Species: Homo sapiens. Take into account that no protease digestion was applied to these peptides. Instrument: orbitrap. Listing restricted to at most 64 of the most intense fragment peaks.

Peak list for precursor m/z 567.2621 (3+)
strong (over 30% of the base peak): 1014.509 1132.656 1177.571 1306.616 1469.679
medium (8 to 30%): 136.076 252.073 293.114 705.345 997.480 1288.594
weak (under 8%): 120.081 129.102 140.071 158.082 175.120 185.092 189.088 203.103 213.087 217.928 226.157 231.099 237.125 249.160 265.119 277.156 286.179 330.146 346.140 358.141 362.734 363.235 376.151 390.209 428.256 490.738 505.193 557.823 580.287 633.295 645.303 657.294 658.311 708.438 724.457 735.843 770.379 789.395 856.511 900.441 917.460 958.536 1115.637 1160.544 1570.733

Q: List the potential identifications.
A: ETYEYPQRGGESAGR
Confidence: firm

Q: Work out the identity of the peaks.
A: {"y1": 175.120, "y4": 390.209, "y7": 633.295, "y8": 789.395, "y9": 917.460, "y10": 1014.509, "y11": 1177.571, "y12": 1306.616, "y13": 1469.679, "y14": 1570.733, "b2": 231.099, "y10-NH3": 997.480, "y11-NH3": 1160.544, "y11-H2O++": 580.287, "y12-H2O": 1288.594, "y12-NH3++": 645.303, "b2-H2O": 213.087, "b3-H2O": 376.151, "b4-H2O": 505.193, "a2": 203.103, "int. TY-CO": 237.125, "int. TY": 265.119, "int. YE": 293.114, "imm. Y": 136.076}

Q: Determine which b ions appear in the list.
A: b2.

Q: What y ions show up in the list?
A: y1, y4, y7, y8, y9, y10, y11, y12, y13 and y14.